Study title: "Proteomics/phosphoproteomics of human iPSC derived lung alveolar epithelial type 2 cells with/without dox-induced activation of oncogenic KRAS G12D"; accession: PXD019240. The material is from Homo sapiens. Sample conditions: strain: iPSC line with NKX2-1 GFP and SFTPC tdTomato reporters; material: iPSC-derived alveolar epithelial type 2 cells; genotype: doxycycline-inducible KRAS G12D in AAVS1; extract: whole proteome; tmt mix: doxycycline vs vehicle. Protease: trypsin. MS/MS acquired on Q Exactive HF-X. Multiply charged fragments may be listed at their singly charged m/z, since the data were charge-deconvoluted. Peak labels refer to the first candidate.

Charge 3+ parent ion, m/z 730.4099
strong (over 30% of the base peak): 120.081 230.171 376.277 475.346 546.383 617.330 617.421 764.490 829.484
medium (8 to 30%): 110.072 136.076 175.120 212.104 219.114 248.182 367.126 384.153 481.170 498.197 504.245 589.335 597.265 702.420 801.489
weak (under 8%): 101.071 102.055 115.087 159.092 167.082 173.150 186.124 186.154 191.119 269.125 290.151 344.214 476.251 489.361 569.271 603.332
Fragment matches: 120.081 is imm. F, 191.119 is FA-CO internal, 212.104 is PN internal, 219.114 is FA internal, 230.171 is whole tag, 269.125 is PNG internal, 290.151 is FAA internal, 344.214 is b1, 376.277 is y1, 384.153 is PNGD internal, 475.346 is y2, 476.251 is a2, 498.197 is PNGDN internal, 504.245 is b2, 546.383 is y3, 589.335 is a3, 597.265 is PNGDNV internal, 617.330 is b3, 617.421 is y4, 764.490 is y5, 801.489 is a5, 829.484 is b5
Proposed peptide: (+229.16)-NC(+57.02)IIVPNGDNVFAAVK(+229.16) (0.99)
Intensity explained: 81%
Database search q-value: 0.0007
Observed mass: 2188.208 Da
Residues the ladder does not order: I4-V5, P6-V11